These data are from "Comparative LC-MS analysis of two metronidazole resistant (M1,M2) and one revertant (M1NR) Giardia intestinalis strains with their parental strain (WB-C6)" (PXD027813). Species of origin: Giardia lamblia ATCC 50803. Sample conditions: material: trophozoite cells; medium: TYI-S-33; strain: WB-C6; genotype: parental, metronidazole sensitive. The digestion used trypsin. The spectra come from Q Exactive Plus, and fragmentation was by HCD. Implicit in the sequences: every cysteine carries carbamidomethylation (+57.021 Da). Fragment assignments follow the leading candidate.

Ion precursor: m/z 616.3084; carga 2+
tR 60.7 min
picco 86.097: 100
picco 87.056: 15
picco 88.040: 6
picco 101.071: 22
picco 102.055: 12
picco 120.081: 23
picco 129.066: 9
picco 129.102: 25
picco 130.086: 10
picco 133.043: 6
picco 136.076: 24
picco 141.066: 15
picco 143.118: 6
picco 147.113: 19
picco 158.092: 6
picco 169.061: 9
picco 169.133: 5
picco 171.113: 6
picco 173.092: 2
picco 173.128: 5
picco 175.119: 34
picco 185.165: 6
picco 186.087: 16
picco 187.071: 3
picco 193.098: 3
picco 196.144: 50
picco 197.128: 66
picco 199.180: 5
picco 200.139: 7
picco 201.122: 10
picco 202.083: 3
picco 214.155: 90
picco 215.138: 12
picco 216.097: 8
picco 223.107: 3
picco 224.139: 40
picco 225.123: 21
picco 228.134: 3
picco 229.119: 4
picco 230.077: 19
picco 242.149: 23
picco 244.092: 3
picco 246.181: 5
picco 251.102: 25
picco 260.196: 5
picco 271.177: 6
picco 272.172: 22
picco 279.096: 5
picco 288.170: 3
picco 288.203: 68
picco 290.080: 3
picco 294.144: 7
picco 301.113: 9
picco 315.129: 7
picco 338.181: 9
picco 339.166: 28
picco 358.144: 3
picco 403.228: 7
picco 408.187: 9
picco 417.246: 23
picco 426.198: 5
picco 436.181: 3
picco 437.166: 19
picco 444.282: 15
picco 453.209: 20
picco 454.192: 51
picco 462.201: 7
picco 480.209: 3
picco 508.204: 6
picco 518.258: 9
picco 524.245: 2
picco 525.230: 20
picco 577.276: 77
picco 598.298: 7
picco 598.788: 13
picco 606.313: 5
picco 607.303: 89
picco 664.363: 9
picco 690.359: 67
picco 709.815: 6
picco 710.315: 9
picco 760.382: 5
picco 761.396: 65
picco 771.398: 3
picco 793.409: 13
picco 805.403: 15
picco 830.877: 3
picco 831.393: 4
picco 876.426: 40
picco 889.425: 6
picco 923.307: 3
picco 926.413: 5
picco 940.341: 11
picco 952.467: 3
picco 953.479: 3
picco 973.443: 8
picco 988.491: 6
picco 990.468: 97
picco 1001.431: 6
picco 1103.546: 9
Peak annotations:
175.12 → y(1) +R
288.20 → y(2) +L
417.25 → y(3) +E
577.28 → y(4) +C
690.36 → y(5) +L
761.40 → y(6) +A
876.43 → y(7) +D
990.47 → y(8) +N
1103.55 → y(9) +L
242.15 → b(2) +QL
158.09 → y(1)-NH3
271.18 → y(2)-NH3
973.44 → y(8)-NH3
224.14 → b(2)-H2O
225.12 → b(2)-NH3
338.18 → b(3)-H2O
339.17 → b(3)-NH3
453.21 → b(4)-H2O
454.19 → b(4)-NH3
524.25 → b(5)-H2O
525.23 → b(5)-NH3
101.07 → a(1)
214.16 → a(2)
607.30 → precursor-H2O(2+)
187.07 → int(DA)
200.14 → int(LN-CO)
202.08 → int(ND-CO)
228.13 → int(LN)
230.08 → int(ND)
290.08 → int(CE)
301.11 → int(NDA)
86.10 → imm L/I
87.06 → imm N
88.04 → imm D
102.06 → imm E
133.04 → imm C(cam)
Proposed sequence: QLNDALCELR [99%]
Monoisotopic mass: 1230.6027 Da
Error: -0.3 ppm
Intensity explained: 63%
Backbone bonds with an ion: 9 of 9